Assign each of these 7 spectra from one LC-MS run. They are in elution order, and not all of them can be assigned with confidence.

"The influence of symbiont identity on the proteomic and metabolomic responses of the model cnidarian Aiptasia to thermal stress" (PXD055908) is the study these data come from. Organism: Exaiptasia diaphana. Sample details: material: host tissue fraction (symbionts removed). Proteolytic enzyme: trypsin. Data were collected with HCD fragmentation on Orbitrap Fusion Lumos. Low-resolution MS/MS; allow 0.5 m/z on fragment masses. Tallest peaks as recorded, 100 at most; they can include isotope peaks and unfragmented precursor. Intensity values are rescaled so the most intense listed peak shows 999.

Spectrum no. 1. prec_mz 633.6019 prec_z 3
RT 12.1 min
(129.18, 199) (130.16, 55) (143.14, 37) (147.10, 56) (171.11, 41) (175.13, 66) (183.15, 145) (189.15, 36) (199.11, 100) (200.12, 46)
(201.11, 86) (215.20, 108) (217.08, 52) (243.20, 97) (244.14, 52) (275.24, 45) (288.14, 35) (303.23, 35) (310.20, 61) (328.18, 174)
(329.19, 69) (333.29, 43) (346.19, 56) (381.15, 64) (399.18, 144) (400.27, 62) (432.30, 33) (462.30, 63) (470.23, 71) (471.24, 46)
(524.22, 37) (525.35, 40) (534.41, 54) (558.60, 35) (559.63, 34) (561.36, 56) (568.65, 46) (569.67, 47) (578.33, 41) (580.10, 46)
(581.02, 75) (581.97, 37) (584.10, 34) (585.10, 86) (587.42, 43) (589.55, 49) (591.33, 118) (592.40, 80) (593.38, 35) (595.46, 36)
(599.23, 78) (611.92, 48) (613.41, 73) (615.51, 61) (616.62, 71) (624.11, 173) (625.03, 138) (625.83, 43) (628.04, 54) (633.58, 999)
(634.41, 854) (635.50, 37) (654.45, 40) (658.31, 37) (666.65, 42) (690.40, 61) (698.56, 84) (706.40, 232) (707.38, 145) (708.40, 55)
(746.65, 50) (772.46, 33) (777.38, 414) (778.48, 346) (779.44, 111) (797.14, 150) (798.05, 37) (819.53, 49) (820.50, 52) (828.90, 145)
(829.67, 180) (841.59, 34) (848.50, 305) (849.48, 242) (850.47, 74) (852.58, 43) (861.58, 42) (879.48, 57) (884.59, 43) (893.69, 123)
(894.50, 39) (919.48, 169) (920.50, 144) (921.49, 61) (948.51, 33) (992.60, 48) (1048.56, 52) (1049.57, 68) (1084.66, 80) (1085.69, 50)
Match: IETC(cam)YNC(cam)GEKGHM(ox)QR (0.90)
Peaks accounted for:
175.13	y1
303.23	y2
587.42	y4
772.46	y6
698.56	y11++
828.90	y13++
893.69	y14++
243.20	b2
215.20	a2

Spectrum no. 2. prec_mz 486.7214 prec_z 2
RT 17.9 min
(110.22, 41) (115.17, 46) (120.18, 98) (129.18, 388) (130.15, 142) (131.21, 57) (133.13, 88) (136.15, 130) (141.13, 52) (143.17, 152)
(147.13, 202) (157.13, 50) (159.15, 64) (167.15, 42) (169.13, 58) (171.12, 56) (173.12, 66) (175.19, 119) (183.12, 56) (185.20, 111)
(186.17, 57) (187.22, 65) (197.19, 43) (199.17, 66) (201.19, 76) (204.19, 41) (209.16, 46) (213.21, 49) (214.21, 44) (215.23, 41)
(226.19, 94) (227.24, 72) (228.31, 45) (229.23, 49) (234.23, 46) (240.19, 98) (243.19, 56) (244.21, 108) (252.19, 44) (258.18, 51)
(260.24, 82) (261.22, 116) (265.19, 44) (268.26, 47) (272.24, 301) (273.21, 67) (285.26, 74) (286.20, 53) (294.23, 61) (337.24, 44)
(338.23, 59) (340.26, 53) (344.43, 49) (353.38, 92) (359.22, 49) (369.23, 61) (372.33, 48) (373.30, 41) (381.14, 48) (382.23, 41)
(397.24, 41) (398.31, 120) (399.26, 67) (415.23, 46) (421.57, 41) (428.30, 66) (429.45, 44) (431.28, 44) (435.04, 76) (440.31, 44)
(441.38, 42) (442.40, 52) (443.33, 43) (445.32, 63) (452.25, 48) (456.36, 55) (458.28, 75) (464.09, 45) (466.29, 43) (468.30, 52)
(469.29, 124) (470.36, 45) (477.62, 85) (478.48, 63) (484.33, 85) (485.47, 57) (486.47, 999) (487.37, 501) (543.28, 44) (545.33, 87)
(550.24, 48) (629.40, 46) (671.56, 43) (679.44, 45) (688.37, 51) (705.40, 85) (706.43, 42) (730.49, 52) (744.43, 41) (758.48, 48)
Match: no peptide assigned

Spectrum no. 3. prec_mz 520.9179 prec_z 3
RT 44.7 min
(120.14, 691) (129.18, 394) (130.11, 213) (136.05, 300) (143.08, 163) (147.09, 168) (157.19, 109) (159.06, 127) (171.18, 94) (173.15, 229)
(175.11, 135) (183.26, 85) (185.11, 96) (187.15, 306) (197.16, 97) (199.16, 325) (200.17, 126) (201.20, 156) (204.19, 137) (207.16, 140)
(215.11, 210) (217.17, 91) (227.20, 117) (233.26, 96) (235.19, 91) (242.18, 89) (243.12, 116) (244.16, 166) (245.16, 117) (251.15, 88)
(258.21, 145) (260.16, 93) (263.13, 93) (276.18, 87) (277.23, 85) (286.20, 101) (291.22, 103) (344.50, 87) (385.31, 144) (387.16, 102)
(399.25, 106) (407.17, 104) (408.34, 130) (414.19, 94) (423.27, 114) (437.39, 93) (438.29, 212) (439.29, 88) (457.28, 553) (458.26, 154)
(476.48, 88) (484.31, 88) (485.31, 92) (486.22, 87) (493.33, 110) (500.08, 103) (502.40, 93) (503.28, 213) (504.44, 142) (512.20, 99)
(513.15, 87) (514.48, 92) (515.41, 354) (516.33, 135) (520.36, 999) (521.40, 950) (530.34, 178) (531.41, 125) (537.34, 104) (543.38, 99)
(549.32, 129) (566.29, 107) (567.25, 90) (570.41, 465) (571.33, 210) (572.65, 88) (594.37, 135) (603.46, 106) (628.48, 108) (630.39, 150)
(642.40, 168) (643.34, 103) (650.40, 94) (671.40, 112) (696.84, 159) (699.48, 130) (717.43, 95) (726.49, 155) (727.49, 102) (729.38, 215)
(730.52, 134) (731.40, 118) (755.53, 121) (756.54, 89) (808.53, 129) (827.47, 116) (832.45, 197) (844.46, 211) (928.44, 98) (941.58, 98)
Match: no reliable match

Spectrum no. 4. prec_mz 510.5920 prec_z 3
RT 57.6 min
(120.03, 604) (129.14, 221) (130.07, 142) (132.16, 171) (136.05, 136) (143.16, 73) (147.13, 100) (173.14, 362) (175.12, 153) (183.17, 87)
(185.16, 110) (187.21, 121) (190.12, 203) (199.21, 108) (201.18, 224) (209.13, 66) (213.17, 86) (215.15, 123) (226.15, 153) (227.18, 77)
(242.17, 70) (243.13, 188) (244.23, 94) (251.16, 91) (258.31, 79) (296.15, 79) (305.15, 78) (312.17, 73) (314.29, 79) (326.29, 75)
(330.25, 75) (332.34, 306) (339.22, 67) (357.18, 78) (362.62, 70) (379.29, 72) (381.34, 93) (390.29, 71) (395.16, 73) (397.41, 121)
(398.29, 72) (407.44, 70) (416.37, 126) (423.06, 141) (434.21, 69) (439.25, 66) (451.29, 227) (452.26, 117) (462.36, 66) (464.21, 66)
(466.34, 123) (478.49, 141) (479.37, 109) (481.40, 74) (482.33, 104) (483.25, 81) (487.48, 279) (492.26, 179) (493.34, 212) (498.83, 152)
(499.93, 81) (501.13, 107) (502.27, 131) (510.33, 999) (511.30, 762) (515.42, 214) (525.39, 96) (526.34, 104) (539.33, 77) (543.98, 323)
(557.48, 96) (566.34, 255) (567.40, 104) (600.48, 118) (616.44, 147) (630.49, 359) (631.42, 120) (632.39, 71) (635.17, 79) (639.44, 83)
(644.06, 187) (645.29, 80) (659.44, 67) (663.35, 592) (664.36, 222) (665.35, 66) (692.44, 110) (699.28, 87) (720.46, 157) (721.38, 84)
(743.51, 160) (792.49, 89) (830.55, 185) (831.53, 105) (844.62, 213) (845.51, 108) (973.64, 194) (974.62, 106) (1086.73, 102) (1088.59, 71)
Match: SLIKDYFPDFER (0.98)
Peaks accounted for:
175.12	y1
451.29	y3
566.34	y4
663.35	y5
332.34	y5++
973.64	y7
487.48	y7++
1088.59	y8
201.18	b2
314.29	b3
557.48	b5
720.46	b6
183.17	b2-H2O
539.33	b5-H2O
173.14	a2
120.03	Imm-F
136.05	Imm-Y
567.40	y4 isotope
664.36	y5 isotope
721.38	b6 isotope
974.62	y7 isotope

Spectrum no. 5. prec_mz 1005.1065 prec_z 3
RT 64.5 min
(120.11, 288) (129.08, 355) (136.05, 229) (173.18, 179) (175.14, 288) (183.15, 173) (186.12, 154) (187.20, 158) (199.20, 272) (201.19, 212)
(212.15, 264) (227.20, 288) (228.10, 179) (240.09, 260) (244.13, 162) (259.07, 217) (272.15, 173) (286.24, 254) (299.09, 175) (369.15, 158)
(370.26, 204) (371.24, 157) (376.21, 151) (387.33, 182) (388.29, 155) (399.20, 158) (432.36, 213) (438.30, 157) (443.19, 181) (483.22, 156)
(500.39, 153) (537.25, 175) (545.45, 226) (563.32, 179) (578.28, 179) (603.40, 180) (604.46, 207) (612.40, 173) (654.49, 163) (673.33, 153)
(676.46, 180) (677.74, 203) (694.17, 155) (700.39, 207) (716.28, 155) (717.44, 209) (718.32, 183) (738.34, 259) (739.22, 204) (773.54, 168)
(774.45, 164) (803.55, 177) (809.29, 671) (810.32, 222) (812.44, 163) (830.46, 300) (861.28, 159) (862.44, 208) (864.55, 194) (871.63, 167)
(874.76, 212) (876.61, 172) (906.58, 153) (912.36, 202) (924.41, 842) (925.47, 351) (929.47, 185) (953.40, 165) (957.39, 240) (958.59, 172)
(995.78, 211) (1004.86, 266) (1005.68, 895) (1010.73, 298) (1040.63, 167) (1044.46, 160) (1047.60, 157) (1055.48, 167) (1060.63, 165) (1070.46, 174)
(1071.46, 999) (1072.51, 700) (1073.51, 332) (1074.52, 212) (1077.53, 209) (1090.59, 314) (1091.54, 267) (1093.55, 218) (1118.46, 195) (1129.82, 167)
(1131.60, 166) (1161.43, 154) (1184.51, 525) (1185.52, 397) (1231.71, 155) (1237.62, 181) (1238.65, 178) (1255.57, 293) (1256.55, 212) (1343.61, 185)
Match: IGDIGFNISANEDNPNSALFDAC(cam)C(cam)NER (0.99)
Peaks accounted for:
175.14	y1
578.28	y4
738.34	y5
809.29	y6
924.41	y7
1071.46	y8
1184.51	y9
1255.57	y10
399.20	b4
603.40	b6
717.44	b7
830.46	b8
1231.71	b12
438.30	b5-H2O
700.39	b7-NH3
812.44	b8-H2O
286.24	b3 or y2-H2O
120.11	Imm-F
810.32	y6 isotope
925.47	y7 isotope
1072.51	y8 isotope
1185.52	y9 isotope
1256.55	y10 isotope

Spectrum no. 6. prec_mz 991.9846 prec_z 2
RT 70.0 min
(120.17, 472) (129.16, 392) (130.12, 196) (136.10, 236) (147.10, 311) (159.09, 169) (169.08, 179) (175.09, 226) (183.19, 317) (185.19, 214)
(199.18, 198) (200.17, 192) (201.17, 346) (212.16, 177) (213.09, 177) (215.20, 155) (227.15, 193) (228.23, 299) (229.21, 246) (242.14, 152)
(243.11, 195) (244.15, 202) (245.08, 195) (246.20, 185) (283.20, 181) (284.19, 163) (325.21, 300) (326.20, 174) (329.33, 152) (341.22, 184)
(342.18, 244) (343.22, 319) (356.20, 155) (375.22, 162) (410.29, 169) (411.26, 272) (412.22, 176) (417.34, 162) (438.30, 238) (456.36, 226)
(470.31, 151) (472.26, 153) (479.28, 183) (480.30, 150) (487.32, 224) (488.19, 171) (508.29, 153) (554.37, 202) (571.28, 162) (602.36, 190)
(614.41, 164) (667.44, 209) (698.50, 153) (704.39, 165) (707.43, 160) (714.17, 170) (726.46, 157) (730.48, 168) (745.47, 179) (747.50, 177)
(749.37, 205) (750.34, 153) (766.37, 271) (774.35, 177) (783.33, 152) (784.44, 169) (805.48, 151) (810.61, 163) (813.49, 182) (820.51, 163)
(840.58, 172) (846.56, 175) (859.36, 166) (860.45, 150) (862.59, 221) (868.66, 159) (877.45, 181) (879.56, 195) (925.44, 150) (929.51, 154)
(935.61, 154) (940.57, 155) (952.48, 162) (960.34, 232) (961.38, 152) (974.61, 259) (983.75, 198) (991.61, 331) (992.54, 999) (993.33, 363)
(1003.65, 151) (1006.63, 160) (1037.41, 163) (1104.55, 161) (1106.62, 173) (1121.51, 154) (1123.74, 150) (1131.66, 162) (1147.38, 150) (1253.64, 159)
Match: EDPDSWFNLLVLHQNR (0.80)
Peaks accounted for:
175.09	y1
417.34	y3
554.37	y4
667.44	y5
766.37	y6
879.56	y7
1106.62	y9
1253.64	y10
342.18	b3
730.48	b6
877.45	b7
1104.55	b9
120.17	Imm-F
159.09	Imm-W

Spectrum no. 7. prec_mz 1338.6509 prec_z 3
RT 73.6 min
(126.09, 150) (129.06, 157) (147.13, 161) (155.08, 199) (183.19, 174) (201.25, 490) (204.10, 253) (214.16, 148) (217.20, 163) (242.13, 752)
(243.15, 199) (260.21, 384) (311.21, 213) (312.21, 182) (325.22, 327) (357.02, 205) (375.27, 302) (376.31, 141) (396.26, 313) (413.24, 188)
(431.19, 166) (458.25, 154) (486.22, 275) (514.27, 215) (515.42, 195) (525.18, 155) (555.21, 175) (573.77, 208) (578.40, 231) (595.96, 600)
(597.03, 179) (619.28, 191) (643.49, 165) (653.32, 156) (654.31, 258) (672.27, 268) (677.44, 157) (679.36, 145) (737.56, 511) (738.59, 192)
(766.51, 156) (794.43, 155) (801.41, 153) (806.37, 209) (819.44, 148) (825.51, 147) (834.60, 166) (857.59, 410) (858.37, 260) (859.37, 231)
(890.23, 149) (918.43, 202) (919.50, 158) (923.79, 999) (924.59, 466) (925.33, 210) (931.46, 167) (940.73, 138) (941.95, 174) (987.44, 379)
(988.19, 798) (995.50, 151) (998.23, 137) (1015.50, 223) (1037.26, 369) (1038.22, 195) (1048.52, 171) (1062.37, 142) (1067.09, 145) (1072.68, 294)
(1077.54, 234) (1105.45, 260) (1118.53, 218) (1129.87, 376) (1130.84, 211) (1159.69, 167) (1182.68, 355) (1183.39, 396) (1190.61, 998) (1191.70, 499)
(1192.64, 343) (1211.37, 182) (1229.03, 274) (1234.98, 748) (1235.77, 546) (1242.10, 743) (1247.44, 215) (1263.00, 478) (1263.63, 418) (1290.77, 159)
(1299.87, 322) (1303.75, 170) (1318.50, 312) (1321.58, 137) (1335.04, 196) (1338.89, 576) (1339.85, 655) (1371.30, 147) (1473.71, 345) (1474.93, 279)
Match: DIPGSPFSVM(ox)VEAAEPINAVGAPC(cam)DGILPGRFNEDDLK (0.90)
Peaks accounted for:
147.13	y1
260.21	y2
375.27	y3
619.28	y5
1190.61	y10
595.96	y10++
1303.75	y11
1473.71	y13
737.56	y13++
987.44	y18++
1037.26	y19++
1072.68	y20++
1129.87	y21++
1234.98	y23++
1335.04	y25++
890.23	y25+++
1182.68	y33+++
1211.37	y34+++
1263.00	y36+++
801.41	b8
1299.87	b26++
129.06	y1-H2O
242.13	y2-H2O
201.25	a2
1191.70	y10 isotope